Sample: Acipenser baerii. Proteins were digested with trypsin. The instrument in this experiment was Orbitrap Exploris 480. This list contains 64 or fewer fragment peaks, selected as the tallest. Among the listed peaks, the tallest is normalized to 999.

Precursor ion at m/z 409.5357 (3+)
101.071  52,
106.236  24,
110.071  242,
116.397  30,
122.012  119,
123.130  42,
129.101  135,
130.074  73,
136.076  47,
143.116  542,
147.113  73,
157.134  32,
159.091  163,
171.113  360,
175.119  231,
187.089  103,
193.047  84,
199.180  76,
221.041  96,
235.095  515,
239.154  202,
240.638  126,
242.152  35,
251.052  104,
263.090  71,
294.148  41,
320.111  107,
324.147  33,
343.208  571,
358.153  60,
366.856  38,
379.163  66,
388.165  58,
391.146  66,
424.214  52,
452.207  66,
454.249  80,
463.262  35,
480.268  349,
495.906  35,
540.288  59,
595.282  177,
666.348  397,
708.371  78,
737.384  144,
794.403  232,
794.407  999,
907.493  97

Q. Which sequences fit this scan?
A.
  VAC[Methylthio]IGAWHPAR	99%

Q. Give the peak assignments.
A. 175.119 -> y(1) | 343.208 -> y(3) | 480.268 -> y(4) | 240.638 -> y(4)²⁺ | 666.348 -> y(5) | 737.384 -> y(6) | 794.407 -> y(7) | 907.493 -> y(8) | 454.249 -> y(8)²⁺ | 171.113 -> b(2) | 320.111 -> b(3) | 143.116 -> a(2) | 193.047 -> internal AC[Methylthio]-CO | 221.041 -> internal AC[Methylthio] | 235.095 -> internal C[Methylthio]I-CO | 242.152 -> internal IGA | 263.090 -> internal C[Methylthio]I | 324.147 -> internal WH | 391.146 -> internal AC[Methylthio]IG | 452.207 -> internal GAWH | 110.071 -> Imm-H | 159.091 -> Imm-W

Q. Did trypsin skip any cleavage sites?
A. No missed sites.